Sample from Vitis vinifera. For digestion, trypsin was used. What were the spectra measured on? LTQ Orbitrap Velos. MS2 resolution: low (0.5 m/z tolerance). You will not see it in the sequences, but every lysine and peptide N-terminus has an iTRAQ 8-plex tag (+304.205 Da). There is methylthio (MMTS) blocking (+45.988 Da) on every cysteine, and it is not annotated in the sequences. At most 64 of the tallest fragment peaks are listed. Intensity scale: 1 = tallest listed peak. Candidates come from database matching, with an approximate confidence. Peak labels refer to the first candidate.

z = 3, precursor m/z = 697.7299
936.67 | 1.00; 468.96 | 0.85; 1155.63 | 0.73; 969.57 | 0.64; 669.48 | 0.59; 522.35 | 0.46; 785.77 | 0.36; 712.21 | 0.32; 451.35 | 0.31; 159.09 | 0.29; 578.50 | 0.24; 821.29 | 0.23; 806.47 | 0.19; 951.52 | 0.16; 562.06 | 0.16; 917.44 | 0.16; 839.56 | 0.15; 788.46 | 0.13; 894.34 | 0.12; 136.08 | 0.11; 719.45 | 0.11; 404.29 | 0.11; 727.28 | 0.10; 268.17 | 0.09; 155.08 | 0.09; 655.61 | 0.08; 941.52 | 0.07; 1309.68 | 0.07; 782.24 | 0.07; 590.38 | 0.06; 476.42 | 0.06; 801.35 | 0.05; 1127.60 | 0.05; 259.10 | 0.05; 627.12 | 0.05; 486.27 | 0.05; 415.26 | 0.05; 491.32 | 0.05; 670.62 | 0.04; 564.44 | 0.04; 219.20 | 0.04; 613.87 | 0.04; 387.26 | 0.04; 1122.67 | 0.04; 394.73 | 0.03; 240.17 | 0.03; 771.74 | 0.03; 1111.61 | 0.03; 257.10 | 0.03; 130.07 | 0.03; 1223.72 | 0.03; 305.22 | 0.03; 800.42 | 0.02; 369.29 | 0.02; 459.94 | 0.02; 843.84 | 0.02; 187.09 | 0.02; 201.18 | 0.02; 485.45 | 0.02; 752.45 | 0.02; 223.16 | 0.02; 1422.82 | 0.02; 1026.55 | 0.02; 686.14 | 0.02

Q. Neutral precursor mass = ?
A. Applying (m/z − 1.00728) × 3 yields 2090.168 Da.

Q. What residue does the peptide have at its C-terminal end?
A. Lysine, K.

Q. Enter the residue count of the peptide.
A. It has 13 residues.

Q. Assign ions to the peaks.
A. [(451.35, "y1+"), (522.35, "y2+"), (669.48, "y3+"), (839.56, "y5+"), (936.67, "y6+"), (468.96, "y6++"), (1122.67, "y7+"), (562.06, "y7++"), (404.29, "b1+"), (491.32, "b2+"), (590.38, "b3+"), (719.45, "b4+"), (806.47, "b5+"), (969.57, "b6+"), (1155.63, "b7+"), (578.50, "b7++"), (627.12, "b8++"), (1309.68, "b9+"), (655.61, "b9++"), (1422.82, "b10+"), (712.21, "b10++"), (785.77, "b11++"), (821.29, "b12++"), (459.94, "y6-H2O++"), (788.46, "b5-H2O+"), (951.52, "b6-H2O+"), (476.42, "b6-H2O++"), (136.08, "immonium Y"), (159.09, "immonium W"), (670.62, "y3+ M+1")]

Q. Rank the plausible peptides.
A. VSVESYWPGLFAK (prob. 99%)

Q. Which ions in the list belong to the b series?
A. b1, b2, b3, b4, b5, b6, b7, b8, b9, b10, b11 and b12.

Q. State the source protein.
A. 60S acidic ribosomal protein P1-1 (RPP1A_0, A0A438BVA6), residues 36 to 48; the same sequence is also encoded elsewhere (other genes: 1).